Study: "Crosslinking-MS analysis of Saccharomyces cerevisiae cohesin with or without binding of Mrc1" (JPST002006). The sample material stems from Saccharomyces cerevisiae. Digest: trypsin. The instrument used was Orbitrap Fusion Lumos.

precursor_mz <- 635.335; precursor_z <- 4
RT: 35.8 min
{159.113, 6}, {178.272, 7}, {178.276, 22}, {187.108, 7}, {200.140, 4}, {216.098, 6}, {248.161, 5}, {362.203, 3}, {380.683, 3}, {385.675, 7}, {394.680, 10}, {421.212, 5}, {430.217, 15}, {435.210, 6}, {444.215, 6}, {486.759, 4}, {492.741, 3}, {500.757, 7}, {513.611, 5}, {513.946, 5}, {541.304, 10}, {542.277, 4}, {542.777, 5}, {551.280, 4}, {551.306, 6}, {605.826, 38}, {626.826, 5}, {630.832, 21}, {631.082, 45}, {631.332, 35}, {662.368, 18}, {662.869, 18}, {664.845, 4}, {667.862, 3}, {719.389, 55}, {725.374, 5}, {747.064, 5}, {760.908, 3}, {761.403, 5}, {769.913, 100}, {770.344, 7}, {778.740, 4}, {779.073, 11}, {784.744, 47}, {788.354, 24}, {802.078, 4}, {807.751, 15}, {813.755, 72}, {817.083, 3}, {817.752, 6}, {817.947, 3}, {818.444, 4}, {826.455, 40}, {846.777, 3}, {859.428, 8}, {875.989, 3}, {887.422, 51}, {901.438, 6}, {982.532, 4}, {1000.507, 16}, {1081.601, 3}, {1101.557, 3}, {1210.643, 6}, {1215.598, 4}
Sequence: VSNDRESVLTNIEVYRTSLNTK
P(correct): 99%
Runners-up: -
Modified residues: none | Elemental formula: C107H180N32O39 | Calculated monoisotopic mass: 2537.3085 Da | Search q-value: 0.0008 | Source protein: Structural maintenance of chromosomes protein 3 (SMC3, P47037) | Position in protein: 729-750 | Species: Saccharomyces cerevisiae
Interpreted peaks: a2 159.113; b2 187.108; int. TN 216.098; y2 248.161; y3 362.203; b7-H2O++ 385.675; b7++ 394.680; b8-H2O++ 435.210; b8++ 444.215; b9++ 500.757; y13+++ 513.611; y13+++ M+1 513.946; y9++ 541.304; b10-H2O++ 542.277; b10-H2O++ M+1 542.777; b10++ 551.280; y14+++ 551.306; y10++ 605.826; precursor-H2O++++ 630.832; precursor-NH3++++ 631.082; precursor-NH3++++ M+1 631.332; y11++ 662.368; y11++ M+1 662.869; b12++ 664.845; y12++ 719.389; y13-H2O++ 760.908; y13-NH3++ 761.403; y13++ 769.913; b7-H2O 770.344; y20+++ 784.744; b7 788.354; y21+++ 813.755; y14-NH3++ 817.947; y14-NH3++ M+1 818.444; y14++ 826.455; precursor+++ 846.777; a8 859.428; y15++ 875.989; b8 887.422; y8 982.532; b9 1000.507; y9 1081.601; b10 1101.557; y10 1210.643; b11 1215.598